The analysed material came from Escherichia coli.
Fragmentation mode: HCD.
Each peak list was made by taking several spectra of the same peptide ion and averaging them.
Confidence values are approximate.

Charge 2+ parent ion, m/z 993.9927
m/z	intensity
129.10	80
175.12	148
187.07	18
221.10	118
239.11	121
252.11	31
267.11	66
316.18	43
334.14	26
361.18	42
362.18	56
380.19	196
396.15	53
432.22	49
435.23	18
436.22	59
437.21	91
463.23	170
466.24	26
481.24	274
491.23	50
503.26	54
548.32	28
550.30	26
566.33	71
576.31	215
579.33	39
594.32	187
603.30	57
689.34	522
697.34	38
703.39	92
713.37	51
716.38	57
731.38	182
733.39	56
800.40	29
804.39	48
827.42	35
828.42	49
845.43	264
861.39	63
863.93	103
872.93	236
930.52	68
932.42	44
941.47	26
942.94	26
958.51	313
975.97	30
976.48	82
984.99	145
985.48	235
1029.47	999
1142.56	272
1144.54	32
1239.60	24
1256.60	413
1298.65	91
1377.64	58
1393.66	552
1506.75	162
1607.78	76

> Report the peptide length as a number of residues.
Peptide length = 18 residues.

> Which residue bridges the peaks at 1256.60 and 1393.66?
That is a gap of 137.06, so it matches histidine (H) (residue mass 137.06).

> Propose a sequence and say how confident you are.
{"LEHTLHNLPAGDWAAGER": "99%"}

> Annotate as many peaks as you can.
{"y1": 175.12, "internal GE": 187.07, "internal HT-H2O": 221.10, "internal HT": 239.11, "internal HN": 252.11, "internal EH": 267.11, "y3": 361.18, "b3-H2O": 362.18, "b3": 380.19, "y4": 432.22, "b4-H2O": 463.23, "internal TLHN": 466.24, "b4": 481.24, "y5": 503.26, "a5": 566.33, "b5-H2O": 576.31, "b5": 594.32, "y6": 689.34, "y13++": 697.34, "a6": 703.39, "b6-H2O": 713.37, "b6": 731.38, "b7-H2O": 827.42, "b7": 845.43, "y8": 861.39, "y16-H2O++": 863.93, "y16++": 872.93, "a8": 930.52, "y9": 932.42, "b8": 958.51, "precursor-H2O++": 984.99, "precursor-NH3++": 985.48, "y10": 1029.47, "y11": 1142.56, "y12": 1256.60, "b12": 1298.65, "y13": 1393.66, "y14": 1506.75, "y15": 1607.78}

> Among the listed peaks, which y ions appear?
y1, y3, y4, y5, y6, y8, y9, y10, y11, y12, y13, y14, y15 and y16.

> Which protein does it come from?
Hydroxypyruvate isomerase (hyi, P30147), residues 54 to 71.

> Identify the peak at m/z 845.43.
At m/z 845.43: b7, corresponding to the first 7 residues (LEHTLHN), charge 1+.

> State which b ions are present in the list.
b3, b4, b5, b6, b7, b8 and b12.